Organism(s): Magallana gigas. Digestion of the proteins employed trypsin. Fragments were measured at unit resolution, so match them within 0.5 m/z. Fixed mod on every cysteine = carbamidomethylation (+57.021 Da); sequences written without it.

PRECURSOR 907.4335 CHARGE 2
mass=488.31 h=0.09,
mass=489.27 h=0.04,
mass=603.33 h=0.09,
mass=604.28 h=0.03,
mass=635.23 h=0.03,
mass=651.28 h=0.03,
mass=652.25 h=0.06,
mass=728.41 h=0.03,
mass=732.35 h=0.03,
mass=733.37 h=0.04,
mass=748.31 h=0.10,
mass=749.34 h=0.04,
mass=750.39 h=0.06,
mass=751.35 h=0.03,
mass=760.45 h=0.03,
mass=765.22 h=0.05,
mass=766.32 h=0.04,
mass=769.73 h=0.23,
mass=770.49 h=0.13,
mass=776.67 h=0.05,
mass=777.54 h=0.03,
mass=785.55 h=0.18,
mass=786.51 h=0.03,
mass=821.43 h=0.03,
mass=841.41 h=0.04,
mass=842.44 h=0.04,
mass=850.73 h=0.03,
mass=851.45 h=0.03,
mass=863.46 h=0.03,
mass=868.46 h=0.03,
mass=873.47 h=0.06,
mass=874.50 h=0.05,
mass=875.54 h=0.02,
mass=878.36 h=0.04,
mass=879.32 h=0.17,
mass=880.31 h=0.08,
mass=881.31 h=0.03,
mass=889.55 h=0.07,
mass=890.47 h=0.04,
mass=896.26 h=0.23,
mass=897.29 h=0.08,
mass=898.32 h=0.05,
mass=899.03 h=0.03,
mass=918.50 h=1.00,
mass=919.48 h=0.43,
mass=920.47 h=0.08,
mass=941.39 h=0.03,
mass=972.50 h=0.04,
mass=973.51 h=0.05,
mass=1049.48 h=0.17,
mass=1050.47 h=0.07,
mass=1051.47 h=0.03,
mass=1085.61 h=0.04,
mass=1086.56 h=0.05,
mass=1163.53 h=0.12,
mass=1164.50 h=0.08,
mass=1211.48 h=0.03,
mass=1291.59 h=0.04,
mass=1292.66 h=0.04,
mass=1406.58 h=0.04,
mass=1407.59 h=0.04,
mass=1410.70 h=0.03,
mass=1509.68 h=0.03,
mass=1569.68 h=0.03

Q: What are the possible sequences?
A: IMYDQNMPAFDSILR
P(correct): 99%

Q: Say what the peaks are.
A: y4 (488.31) | y4 13C (489.27) | y5 (603.33) | y5 13C (604.28) | b5 (651.28) | y6-H2O (732.35) | y6-NH3 (733.37) | b6-NH3 (748.31) | b6-NH3 13C (749.34) | y6 (750.39) | y6 13C (751.35) | b6 (765.22) | y13^2 (785.55) | y7 (821.43) | b7-H2O (878.36) | b7-NH3 (879.32) | b7-NH3 13C (880.31) | b7 (896.26) | b7 13C (897.29) | y8 (918.50) | y8 13C (919.48) | y9 (1049.48) | y9 13C (1050.47) | y10 (1163.53) | y10 13C (1164.50) | b10 (1211.48) | y11 (1291.59) | y11 13C (1292.66) | y12 (1406.58) | y12 13C (1407.59) | b13-NH3 (1509.68) | y13 (1569.68)

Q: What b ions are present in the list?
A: b5, b6, b7 and b10.

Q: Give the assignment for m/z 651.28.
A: What appears at m/z 651.28 is b5, namely the first 5 residues (IMYDQ), charge 1+.

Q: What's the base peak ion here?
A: m/z 918.50 is y8: the last 8 residues (PAFDSILR), charge 1+.

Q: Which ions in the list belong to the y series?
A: y4, y5, y6, y7, y8, y9, y10, y11, y12 and y13.